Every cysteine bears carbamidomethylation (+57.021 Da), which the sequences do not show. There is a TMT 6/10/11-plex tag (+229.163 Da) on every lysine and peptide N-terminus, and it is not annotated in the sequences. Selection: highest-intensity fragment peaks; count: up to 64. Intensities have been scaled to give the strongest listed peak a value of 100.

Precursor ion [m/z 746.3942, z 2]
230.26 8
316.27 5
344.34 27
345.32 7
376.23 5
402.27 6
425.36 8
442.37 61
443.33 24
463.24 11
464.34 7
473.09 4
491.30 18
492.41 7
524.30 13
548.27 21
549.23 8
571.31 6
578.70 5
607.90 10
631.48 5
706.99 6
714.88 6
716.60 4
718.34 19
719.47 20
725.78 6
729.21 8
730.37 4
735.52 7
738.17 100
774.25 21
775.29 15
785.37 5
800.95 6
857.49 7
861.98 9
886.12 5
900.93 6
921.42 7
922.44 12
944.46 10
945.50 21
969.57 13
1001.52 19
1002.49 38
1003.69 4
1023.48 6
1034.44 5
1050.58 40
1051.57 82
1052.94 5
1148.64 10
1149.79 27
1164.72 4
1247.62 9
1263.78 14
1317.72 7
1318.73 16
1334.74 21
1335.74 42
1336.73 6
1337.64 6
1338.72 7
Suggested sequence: NFGPEFEPVAR
How sure: very strong, 99%
Calculated monoisotopic mass: 1490.7721 Da
Precursor mass error: +1.2 ppm
Bond coverage: 7 of 10
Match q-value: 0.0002
From protein: Uncharacterized protein (PAPYR_11756, A0ABQ8U372)
Residues: 304-314
Species: Paratrimastix pyriformis
Stretches of unproven order: P4-E5, P8-A10
Peaks accounted for:
230.26 8 ?
316.27 5 a1
344.34 27 b1
345.32 7 ?
376.23 5 ?
402.27 6 ?
425.36 8 y4-NH3
442.37 61 y4
443.33 24 y4 isotope
463.24 11 a2
464.34 7 ?
473.09 4 ?
491.30 18 b2
492.41 7 b2 isotope
524.30 13 ?
548.27 21 b3
549.23 8 b3 isotope
571.31 6 y5
578.70 5 ?
607.90 10 ?
631.48 5 ?
706.99 6 ?
714.88 6 ?
716.60 4 ?
718.34 19 y6
719.47 20 ?
725.78 6 ?
729.21 8 ?
730.37 4 ?
735.52 7 ?
738.17 100 ?
774.25 21 ?
775.29 15 ?
785.37 5 ?
800.95 6 ?
857.49 7 ?
861.98 9 ?
886.12 5 ?
900.93 6 ?
921.42 7 b6
922.44 12 ?
944.46 10 y8
945.50 21 ?
969.57 13 ?
1001.52 19 y9
1002.49 38 ?
1003.69 4 ?
1023.48 6 ?
1034.44 5 ?
1050.58 40 b7
1051.57 82 ?
1052.94 5 ?
1148.64 10 y10
1149.79 27 ?
1164.72 4 ?
1247.62 9 ?
1263.78 14 ?
1317.72 7 b10
1318.73 16 ?
1334.74 21 ?
1335.74 42 ?
1336.73 6 ?
1337.64 6 ?
1338.72 7 ?

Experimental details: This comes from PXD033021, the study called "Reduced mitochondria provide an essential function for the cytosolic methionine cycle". Species of origin: Paratrimastix pyriformis. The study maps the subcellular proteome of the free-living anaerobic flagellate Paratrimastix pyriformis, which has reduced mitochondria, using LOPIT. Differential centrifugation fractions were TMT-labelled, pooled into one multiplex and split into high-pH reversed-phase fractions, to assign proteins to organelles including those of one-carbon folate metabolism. Conditions of this sample: material: cells; tmt channels: differential centrifugation subcellular fractions (LOPIT). Proteolysis was carried out with trypsin. Instrument: Orbitrap Fusion, CID. MS2 resolution: low (0.5 m/z tolerance).